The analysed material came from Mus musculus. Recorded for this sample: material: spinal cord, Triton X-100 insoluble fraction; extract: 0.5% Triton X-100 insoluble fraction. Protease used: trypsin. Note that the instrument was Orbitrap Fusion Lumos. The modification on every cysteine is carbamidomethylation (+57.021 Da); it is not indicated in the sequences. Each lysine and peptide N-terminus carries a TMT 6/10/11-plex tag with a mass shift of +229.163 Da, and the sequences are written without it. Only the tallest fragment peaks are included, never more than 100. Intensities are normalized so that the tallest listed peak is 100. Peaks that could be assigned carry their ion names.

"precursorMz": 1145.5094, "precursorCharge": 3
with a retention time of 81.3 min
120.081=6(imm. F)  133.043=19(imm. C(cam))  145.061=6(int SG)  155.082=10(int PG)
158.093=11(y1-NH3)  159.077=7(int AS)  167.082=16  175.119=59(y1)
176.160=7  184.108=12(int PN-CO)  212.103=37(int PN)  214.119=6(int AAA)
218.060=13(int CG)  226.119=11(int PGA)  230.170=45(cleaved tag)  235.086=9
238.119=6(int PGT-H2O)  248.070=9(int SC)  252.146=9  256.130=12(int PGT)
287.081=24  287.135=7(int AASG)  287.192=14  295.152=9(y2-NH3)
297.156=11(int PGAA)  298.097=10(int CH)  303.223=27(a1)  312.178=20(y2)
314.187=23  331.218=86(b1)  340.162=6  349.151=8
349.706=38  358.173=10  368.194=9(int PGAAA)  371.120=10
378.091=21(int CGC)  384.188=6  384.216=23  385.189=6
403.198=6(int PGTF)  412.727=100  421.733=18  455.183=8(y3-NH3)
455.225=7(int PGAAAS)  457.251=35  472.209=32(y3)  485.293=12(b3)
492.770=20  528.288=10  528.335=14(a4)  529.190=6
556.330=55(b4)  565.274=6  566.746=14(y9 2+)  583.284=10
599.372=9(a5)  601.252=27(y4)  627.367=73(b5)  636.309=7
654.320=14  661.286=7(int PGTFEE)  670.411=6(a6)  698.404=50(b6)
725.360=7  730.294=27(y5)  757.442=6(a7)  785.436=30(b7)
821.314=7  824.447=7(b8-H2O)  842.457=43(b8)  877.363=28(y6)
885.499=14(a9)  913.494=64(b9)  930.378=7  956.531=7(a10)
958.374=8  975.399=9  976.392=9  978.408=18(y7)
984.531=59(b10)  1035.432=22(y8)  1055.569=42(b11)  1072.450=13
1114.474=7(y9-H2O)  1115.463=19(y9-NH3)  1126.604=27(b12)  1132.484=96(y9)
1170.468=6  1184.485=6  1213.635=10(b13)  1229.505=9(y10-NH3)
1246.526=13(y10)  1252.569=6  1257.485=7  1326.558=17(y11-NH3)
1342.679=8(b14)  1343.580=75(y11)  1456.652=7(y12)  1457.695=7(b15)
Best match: TPGAAASGAAAASEDGSCGCLPNPGTFEECHR
Conf.: confident
Mods: only the fixed ones
Error: +4.1 ppm
Share of listed intensity explained: 74%
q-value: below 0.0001
Protein's organism: Mus musculus
Measured neutral mass: 3433.506 Da
Residues whose order the peaks leave open: P2-G3, G16-C20